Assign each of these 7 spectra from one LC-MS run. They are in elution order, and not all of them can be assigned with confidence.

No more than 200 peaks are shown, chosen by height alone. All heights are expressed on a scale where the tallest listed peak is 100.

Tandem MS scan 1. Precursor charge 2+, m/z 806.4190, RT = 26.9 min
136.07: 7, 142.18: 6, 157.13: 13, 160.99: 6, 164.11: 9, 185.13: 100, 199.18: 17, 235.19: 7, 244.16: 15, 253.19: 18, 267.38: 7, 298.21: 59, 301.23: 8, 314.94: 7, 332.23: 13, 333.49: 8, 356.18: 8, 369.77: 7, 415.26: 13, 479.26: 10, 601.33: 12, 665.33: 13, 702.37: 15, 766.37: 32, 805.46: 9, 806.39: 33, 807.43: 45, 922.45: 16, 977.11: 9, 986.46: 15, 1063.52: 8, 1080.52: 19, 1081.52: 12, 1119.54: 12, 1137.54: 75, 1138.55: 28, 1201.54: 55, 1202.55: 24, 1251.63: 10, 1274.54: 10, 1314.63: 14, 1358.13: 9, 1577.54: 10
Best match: IALIGGTGYTGEM(ox)K(cam)K, moderate
Precursor neutral mass: 1610.823 Da
Fragment matches:
- b2, 185.13
- y11-CH4SO, 1137.54
- b3, 298.21
- y11, 1201.54
- y6, 766.37
- y11-CH4SO iso1, 1138.55
- y11 iso1, 1202.55
- y10-CH4SO, 1080.52
- y8-CH4SO, 922.45
- y6-CH4SO, 702.37
- y8, 986.46
- y12, 1314.63
- y3-CH4SO, 415.26
- y5, 665.33
- y2, 332.23
- a2, 157.13
- y10-CH4SO iso1, 1081.52
- y5-CH4SO, 601.33
- y3, 479.26
- Y immonium, 136.07

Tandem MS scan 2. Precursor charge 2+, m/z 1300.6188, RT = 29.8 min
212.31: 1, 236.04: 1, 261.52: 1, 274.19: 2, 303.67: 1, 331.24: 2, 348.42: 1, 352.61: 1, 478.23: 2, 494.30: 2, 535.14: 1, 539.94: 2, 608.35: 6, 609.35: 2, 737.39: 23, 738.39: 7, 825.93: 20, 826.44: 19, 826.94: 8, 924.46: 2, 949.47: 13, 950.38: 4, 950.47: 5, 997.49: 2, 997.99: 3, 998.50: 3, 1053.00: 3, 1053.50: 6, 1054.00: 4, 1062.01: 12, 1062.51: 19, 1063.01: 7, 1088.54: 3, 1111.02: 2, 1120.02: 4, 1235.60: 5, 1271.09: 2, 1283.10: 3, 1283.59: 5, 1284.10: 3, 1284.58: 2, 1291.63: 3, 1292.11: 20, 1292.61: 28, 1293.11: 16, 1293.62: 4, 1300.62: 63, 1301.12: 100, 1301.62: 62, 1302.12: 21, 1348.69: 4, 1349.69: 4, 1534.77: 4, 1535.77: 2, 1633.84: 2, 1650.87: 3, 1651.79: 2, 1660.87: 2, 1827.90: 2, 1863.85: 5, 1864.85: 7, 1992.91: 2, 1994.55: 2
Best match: AYKDENNDVWLFRPDENYK(me2)R, very weak; or AYKDENNDVWLFRPDENYKR(me2), very weak
Too few site-determining ions to place the modification firmly.
Precursor neutral mass: 2599.223 Da
Fragment matches under the best match:
- precursor++ iso1, 1301.12
- precursor++, 1300.62
- precursor++ iso2, 1301.62
- precursor-NH3++ iso1, 1292.61
- y5, 737.39
- precursor++ iso3, 1302.12
- precursor-NH3++, 1292.11
- y12++, 825.93
- y12++ iso1, 826.44
- y16++ iso1, 1062.51
- precursor-NH3++ iso2, 1293.11
- y7, 949.47
- y16++, 1062.01
- y12++ iso2, 826.94
- y5 iso1, 738.39
- y16++ iso2, 1063.01
- b15 iso1, 1864.85
- y4, 608.35
- y16-NH3++, 1053.50
- y9-NH3, 1235.60
- b15, 1863.85
- y7 iso1, 950.47
- y10-NH3, 1348.69
- y10-NH3 iso1, 1349.69
- y16-NH3++ iso1, 1054.00
- b8, 950.38
- precursor-NH3++ iso3, 1293.62
- y11-NH3, 1534.77
- y15++ iso1, 997.99
- y15++ iso2, 998.50
- y16-H2O++, 1053.00
- y8-NH3, 1088.54
- y12, 1650.87
- b13, 1651.79
- y11-NH3 iso1, 1535.77
- y17-NH3++, 1111.02
- y15++, 997.49
- b16, 1992.91
- y4 iso1, 609.35
- y3, 494.30
- y12-NH3, 1633.84
- y2, 331.24
- b4, 478.23

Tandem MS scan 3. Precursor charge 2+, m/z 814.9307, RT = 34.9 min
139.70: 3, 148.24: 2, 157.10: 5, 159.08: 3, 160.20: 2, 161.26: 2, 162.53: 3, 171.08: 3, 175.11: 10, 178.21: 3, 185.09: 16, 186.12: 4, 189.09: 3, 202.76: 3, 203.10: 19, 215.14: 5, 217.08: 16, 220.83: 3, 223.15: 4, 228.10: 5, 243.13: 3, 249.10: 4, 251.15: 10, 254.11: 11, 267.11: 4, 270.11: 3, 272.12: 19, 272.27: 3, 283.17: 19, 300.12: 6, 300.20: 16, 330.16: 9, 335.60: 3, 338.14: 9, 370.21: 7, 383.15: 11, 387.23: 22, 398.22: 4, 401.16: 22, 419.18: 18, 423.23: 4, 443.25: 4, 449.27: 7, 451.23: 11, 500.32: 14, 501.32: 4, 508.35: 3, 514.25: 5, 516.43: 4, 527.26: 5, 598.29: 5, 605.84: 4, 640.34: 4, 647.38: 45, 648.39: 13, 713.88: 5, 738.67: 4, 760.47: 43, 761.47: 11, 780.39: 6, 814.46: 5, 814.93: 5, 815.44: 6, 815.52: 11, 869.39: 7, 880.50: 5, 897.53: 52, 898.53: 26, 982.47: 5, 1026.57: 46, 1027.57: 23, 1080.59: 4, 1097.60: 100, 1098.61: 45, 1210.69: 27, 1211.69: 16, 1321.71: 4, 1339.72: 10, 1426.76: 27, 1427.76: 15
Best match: TTSEIAEHLFLSPR(me2), strong
PTMs: dimethylation on R14 | Monoisotopic mass: 1627.8570 Da | Error: -6.2 ppm | Bonds covered: 11 of 13 | Precursor neutral mass: 1627.847 Da | Residues the ladder does not order: P13-R14
Fragment matches:
- y9, 1097.60
- y7, 897.53
- y8, 1026.57
- y9 iso1, 1098.61
- y5, 647.38
- y6, 760.47
- y12, 1426.76
- y10, 1210.69
- y7 iso1, 898.53
- y8 iso1, 1027.57
- y3, 387.23
- b4-H2O, 401.16
- b2, 203.10
- y2-NH3, 283.17
- b3-H2O, 272.12
- b4, 419.18
- internal SE, 217.08
- y10 iso1, 1211.69
- y2, 300.20
- b2-H2O, 185.09
- y12 iso1, 1427.76
- y4, 500.32
- y5 iso1, 648.39
- y6 iso1, 761.47
- internal IAEH, 451.23
- y11, 1339.72
- a2, 175.11
- internal HL, 251.15
- internal AEH, 338.14
- internal SEI, 330.16
- b8, 869.39
- y7++, 449.27
- y3-NH3, 370.21
- precursor++ iso1, 815.44
- b9, 982.47
- y7-NH3, 880.50
- y12++, 713.88
- b5-H2O, 514.25
- internal EHLF, 527.26
- precursor++, 814.93
- internal EI-CO, 215.14
- internal EH, 267.11
- y11-H2O, 1321.71
- y4 iso1, 501.32
- y9-NH3, 1080.59
- y10++, 605.84
- internal HL-CO, 223.15
- internal EH-H2O, 249.10
- internal HLF, 398.22
- y1-NH3, 186.12
- internal TS, 189.09
- internal EI, 243.13
- internal TS-H2O, 171.08

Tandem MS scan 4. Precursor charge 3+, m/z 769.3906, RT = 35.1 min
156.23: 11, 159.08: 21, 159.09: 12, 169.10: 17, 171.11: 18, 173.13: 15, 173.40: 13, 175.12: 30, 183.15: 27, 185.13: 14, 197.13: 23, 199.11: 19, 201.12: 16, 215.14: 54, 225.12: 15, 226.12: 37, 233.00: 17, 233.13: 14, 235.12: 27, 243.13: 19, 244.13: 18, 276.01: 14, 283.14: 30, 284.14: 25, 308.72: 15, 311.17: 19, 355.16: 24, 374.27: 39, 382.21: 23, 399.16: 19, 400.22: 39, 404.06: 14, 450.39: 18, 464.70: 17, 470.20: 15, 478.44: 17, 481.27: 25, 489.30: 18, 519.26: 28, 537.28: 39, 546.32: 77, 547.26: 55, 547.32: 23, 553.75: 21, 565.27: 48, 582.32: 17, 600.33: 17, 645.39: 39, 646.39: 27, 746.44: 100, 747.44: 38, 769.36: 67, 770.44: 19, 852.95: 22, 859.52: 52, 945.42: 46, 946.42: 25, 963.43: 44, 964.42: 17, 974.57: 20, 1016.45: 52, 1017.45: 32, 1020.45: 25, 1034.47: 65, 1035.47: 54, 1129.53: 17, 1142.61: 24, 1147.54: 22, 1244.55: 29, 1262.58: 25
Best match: Q(deam)LNAHPWDALDANLTVGDKVK, weak; or QLN(deam)AHPWDALDANLTVGDKVK, weak
Too few site-determining ions to place the modification firmly.
Precursor neutral mass: 2305.150 Da
Fragment matches under the best match:
- y7, 746.44
- y5, 546.32
- b9, 1034.47
- b5-H2O, 547.26
- b9 iso1, 1035.47
- a2, 215.14
- y8, 859.52
- b9-H2O, 1016.45
- b5, 565.27
- b8-H2O, 945.42
- b8, 963.43
- y6, 645.39
- a5, 537.28
- internal ANLT, 400.22
- y3, 374.27
- y7 iso1, 747.44
- b9-H2O iso1, 1017.45
- b5++, 283.14
- b11-H2O, 1244.55
- internal HP, 235.12
- y6 iso1, 646.39
- b11, 1262.58
- internal PW, 284.14
- b8-H2O iso1, 946.42
- y11-NH3, 1142.61
- y5 iso1, 547.32
- b10, 1147.54
- b2, 243.13
- internal PWD, 399.16
- y4, 489.30
- internal DK, 244.13
- b10-H2O, 1129.53
- b8 iso1, 964.42
- internal TV, 201.12
- internal PWDA, 470.20
- b2-H2O, 225.12
- internal TV-CO, 173.13
- internal AL, 185.13
- W immonium, 159.09

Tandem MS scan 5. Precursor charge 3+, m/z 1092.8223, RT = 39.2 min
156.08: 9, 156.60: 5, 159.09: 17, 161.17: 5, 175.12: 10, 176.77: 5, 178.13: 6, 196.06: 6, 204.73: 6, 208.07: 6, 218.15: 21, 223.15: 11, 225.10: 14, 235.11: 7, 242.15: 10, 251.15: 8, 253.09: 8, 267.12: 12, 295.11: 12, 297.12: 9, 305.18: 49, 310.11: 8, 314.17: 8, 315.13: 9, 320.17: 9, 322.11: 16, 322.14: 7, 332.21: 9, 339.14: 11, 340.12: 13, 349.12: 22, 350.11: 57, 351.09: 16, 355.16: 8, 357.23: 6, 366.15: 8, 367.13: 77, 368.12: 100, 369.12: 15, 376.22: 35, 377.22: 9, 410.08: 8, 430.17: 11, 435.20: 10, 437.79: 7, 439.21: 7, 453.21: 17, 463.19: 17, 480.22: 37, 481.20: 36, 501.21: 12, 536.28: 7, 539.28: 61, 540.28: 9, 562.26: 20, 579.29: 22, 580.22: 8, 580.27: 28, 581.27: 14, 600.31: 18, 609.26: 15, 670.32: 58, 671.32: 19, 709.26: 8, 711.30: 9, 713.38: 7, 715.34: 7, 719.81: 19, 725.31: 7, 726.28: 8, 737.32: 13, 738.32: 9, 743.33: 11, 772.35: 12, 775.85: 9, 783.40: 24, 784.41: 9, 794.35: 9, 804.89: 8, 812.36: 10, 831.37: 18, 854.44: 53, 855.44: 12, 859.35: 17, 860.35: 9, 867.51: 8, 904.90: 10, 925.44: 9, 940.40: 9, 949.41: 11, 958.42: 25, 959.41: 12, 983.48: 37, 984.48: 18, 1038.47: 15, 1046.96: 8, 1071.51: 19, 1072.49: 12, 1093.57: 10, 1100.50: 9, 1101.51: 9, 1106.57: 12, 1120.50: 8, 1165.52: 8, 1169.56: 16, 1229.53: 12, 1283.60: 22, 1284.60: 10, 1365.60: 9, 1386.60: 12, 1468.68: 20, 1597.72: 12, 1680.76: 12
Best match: DN(deam)HIVYSLHGDGELQEGQNWEAIMYASAK, strong
PTMs: deamidation on N2 | Monoisotopic mass: 3275.4830 Da | Error: -11.6 ppm | Bonds covered: 17 of 28 | Precursor neutral mass: 3275.445 Da | Residues the ladder does not order: D1-H3, S7-E13, L14-Q15, G17-Q18, A28-K29
Fragment matches:
- b3, 368.12
- internal HGDG, 367.13
- y5, 539.28
- y6, 670.32
- b3-H2O, 350.11
- y8, 854.44
- y3, 305.18
- y9, 983.48
- b4, 481.20
- y4, 376.22
- b5, 580.27
- y7, 783.40
- y11, 1283.60
- y2, 218.15
- b5-H2O, 562.26
- y13, 1468.68
- y6 iso1, 671.32
- b13++, 719.81
- b15-H2O++, 831.37
- y9 iso1, 984.48
- b4-H2O, 463.19
- a4, 453.21
- W immonium, 159.09
- y10, 1169.56
- b3-NH3, 351.09
- b3 iso1, 369.12
- internal N(deam)H-CO, 225.10
- a3, 340.12
- internal MY, 295.11
- internal NWEA, 501.21
- y14, 1597.72
- internal MY-CO, 267.12
- y8 iso1, 855.44
- internal HI-CO, 223.15
- b6, 743.33
- internal NWE, 430.17
- b16++, 904.90
- b7-H2O, 812.36
- y11 iso1, 1284.60
- internal LQ, 242.15
- y7 iso1, 784.41
- y5 iso1, 540.28
- internal QEG-H2O, 297.12
- b13-NH3++, 711.30
- internal QEG, 315.13
- y4 iso1, 377.22
- b8-H2O, 925.44
- b10-NH3, 1120.50
- internal HGD, 310.11
- internal HI, 251.15
- internal MYA, 366.15
- internal N(deam)H, 253.09
- internal EAI, 314.17
- a6, 715.34
- internal YA, 235.11
- internal YAS, 322.14

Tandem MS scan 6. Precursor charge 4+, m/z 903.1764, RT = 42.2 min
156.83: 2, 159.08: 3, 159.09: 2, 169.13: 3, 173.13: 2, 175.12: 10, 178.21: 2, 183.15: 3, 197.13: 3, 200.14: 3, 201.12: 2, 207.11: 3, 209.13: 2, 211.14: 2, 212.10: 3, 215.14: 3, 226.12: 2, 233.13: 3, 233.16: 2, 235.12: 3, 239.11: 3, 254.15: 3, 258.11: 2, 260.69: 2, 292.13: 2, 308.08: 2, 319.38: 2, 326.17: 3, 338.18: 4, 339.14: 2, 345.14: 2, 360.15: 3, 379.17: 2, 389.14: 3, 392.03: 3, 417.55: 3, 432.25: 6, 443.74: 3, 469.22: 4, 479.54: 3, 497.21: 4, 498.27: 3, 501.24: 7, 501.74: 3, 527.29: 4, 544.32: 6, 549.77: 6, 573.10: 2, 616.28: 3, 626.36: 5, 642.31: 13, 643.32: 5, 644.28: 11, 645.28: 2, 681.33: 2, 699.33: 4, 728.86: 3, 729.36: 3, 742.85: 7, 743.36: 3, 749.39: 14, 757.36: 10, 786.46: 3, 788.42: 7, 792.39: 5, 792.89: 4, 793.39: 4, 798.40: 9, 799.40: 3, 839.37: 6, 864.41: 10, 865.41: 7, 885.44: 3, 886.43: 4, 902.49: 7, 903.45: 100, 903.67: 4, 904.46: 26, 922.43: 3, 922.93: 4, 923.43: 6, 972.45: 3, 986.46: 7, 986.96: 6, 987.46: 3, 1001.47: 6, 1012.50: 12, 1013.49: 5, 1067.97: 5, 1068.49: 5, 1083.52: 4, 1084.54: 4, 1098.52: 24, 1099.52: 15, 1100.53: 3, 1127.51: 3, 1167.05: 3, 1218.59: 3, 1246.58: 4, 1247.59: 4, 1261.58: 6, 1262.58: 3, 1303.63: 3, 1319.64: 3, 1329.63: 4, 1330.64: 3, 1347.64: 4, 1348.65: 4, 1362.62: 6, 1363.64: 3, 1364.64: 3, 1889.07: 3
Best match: RQIEN(deam)GVVDAYTHVMEQYLTYPHDAFLQDR, very strong
PTMs: deamidation on N5 | Monoisotopic mass: 3608.6994 Da | Error: -6.3 ppm | Bonds covered: 18 of 29 | Precursor neutral mass: 3608.676 Da | Residues the ladder does not order: R1-E4, V8-D9, A10-Y11, M15-E16, Y18-L19, A25-D29
Fragment matches:
- y9, 1098.52
- y9 iso1, 1099.52
- y6, 749.39
- b5, 642.31
- b9, 1012.50
- y1, 175.12
- y7, 864.41
- b7, 798.40
- y8++, 501.24
- b13++, 742.85
- b17++, 986.46
- y7 iso1, 865.41
- b17++ iso1, 986.96
- b16++ iso2, 923.43
- y10, 1261.58
- y9++, 549.77
- y11, 1362.62
- y8, 1001.47
- b9 iso1, 1013.49
- b5 iso1, 643.32
- b14++, 792.39
- b12, 1347.64
- b6, 699.33
- b21-H2O++, 1247.59
- b12 iso1, 1348.65
- b14++ iso1, 792.89
- internal THV, 338.18
- b12-H2O, 1329.63
- internal HVME, 497.21
- b4, 527.29
- b16++ iso1, 922.93
- internal THVM, 469.22
- b14++ iso2, 793.39
- b11, 1246.58
- b13++ iso1, 743.36
- internal PH, 235.12
- b17++ iso2, 987.46
- internal MEQ, 389.14
- y10 iso1, 1262.58
- internal LT-H2O, 197.13
- b23-H2O++, 1364.64
- internal LT, 215.14
- a12, 1319.64
- internal TH, 239.11
- y9 iso2, 1100.53
- a11, 1218.59
- b7 iso1, 799.40
- b12-H2O iso1, 1330.64
- y8++ iso1, 501.74
- internal VME, 360.15
- b16++, 922.43
- internal QY, 292.13
- b6-H2O, 681.33
- internal EQ, 258.11

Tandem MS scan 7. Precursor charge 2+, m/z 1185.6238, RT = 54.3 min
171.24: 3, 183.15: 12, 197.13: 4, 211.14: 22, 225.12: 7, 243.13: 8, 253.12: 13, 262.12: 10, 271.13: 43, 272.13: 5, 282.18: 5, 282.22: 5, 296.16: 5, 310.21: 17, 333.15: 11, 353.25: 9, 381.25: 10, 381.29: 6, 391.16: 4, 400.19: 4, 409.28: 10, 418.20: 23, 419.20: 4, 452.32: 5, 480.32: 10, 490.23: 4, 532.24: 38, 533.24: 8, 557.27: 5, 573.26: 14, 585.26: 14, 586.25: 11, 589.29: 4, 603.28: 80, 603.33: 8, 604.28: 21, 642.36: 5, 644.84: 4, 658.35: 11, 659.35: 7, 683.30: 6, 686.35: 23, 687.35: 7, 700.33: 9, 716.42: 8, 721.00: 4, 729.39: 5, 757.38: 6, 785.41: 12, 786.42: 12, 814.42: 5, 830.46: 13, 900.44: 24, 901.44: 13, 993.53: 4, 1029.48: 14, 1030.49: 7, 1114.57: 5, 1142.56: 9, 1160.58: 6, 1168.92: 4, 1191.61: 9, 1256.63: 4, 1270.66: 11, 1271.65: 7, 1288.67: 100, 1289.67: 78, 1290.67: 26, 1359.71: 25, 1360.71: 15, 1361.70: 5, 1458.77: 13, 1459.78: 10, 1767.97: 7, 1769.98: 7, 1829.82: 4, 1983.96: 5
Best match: (ac)-VEFNAPLVVAPPTYNIVDELK, strong
PTMs: acetylation on the N-terminus | Monoisotopic mass: 2369.2519 Da | Error: -7.9 ppm | Bonds covered: 13 of 20 | Precursor neutral mass: 2369.233 Da | Residues the ladder does not order: V1-E2, L7-V8, P12-T13, V17-K21
Fragment matches:
- y11, 1288.67
- b5, 603.28
- y11 iso1, 1289.67
- b2, 271.13
- b4, 532.24
- y11 iso2, 1290.67
- y12, 1359.71
- b3, 418.20
- internal PPTYNI, 686.35
- internal PL, 211.14
- b5 iso1, 604.28
- internal PLV, 310.21
- y12 iso1, 1360.71
- b5-H2O, 585.26
- internal PPTYN, 573.26
- b2-H2O, 253.12
- y13, 1458.77
- y7, 830.46
- internal PL-CO, 183.15
- b5-NH3, 586.25
- internal FNA, 333.15
- y11-H2O, 1270.66
- internal FN, 262.12
- y13 iso1, 1459.78
- internal PLVV, 409.28
- internal PLVVA, 480.32
- internal APLV, 381.25
- b6, 700.33
- y10, 1191.61
- a2, 243.13
- y5, 603.33
- y6, 716.42
- b4 iso1, 533.24
- y16, 1767.97
- internal PPTYNI iso1, 687.35
- b6-NH3, 683.30
- b2 iso1, 272.13
- y12 iso2, 1361.70
- internal APL, 282.18
- internal PPT, 296.16
- b3 iso1, 419.20
- internal PTYNI, 589.29
- y11++, 644.84
- internal EFN, 391.16
- y8, 993.53
- b3-H2O, 400.19

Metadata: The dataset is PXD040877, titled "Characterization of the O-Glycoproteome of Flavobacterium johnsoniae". Organism(s): Flavobacterium johnsoniae UW101. Cells fractionated into membrane, soluble and culture fluid; SDS-PAGE, 12 gel bands excised, in-gel trypsin digestion; label-free LC-MS/MS on Orbitrap Fusion Lumos. The sample: strain: UW101; material: soluble fraction; extract: SDS-PAGE gel bands, trypsin digest. Enzyme used for proteolysis: trypsin. Acquisition was done on Orbitrap Fusion Lumos.